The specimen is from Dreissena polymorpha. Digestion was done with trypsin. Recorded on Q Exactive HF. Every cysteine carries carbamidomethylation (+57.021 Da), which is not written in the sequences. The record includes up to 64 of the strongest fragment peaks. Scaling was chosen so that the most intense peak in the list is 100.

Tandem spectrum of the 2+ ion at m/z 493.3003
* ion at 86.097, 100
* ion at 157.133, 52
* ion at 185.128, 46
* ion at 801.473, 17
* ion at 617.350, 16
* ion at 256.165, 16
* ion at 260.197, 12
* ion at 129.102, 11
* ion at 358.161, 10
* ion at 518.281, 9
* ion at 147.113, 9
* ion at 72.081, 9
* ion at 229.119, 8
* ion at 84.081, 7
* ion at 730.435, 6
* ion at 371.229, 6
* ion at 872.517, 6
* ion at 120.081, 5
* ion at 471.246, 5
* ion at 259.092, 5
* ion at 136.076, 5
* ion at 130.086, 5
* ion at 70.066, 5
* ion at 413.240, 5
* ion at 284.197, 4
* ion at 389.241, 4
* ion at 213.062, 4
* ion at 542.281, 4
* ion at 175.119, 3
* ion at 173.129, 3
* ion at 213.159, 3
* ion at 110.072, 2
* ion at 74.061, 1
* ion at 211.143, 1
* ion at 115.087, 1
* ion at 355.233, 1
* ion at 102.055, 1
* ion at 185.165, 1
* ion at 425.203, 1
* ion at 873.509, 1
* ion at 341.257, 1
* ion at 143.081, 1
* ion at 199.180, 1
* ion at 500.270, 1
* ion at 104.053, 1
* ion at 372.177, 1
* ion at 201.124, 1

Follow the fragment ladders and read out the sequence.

Precursor m/z 493.3003 at 2+ works out to 984.586 Da neutral mass.

Reading from the C-terminal end, the y series starts at water plus a proton (19.018):
y1 147.113: +128.095 = K
y2 260.197: +113.084 = L/I
y3 389.241: +129.044 = E
y4 518.281: +129.040 = E
y5 617.350: +99.069 = V
y6 730.435: +113.085 = L/I
y7 801.473: +71.038 = A
y8 872.517: +71.044 = A
Spacing between the final y ion and MH+: 113.08 = L/I

From a start of one proton (1.007), the b ions read from the N-terminal end:
b2 185.128: +184.121 = a gap, perhaps A + L/I
b3 256.165: +71.037 = A

The match is LAAIVEELK (calculated mass 984.586 Da). Telling L from I takes more than these masses.

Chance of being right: 99%
Fragment ions: V immonium at 72.08, K-NH3 immonium at 84.08, L/I immonium at 86.10, E immonium at 102.06, int AA-CO at 115.09, y1-H2O at 129.10, y1-NH3 at 130.09, int AA at 143.08, y1 at 147.11, a2 at 157.13, b2 at 185.13, int IV-CO at 185.17, int VE-CO at 201.12, int IV at 213.16, int VE at 229.12, b3 at 256.17, int EE at 259.09, y2 at 260.20, int AIV at 284.20, int AAIV at 355.23, int VEE at 358.16, y3-H2O at 371.23, int EEL at 372.18, y3 at 389.24, int AIVE at 413.24, int IVEE at 471.25, y4-H2O at 500.27, y4 at 518.28, y5 at 617.35, y6 at 730.44, y7 at 801.47, y8 at 872.52